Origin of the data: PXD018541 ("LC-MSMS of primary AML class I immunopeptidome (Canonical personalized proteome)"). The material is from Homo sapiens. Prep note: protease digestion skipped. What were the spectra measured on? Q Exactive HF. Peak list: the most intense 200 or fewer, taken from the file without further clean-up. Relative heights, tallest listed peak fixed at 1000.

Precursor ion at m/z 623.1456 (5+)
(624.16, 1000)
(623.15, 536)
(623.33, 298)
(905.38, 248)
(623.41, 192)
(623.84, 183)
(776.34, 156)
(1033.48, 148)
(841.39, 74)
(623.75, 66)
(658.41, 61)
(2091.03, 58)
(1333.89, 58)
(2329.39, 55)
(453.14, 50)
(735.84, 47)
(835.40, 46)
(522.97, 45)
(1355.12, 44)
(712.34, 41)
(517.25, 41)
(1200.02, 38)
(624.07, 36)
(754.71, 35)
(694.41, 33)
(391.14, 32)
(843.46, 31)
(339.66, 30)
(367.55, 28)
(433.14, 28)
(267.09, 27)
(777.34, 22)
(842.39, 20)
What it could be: {"RKARRKLIYEKAKHYHKEYRQM(ox)Y": "60%"}
Fragment ions:
y7²⁺ 517.25
prec⁵⁺ 623.15
y5-CH4SO 712.34
y10²⁺ 735.84
y5 776.34
y5 iso1 777.34
y12²⁺ 835.40
y6-CH4SO 841.39
y6-CH4SO iso1 842.39
y6 905.38
y7 1033.48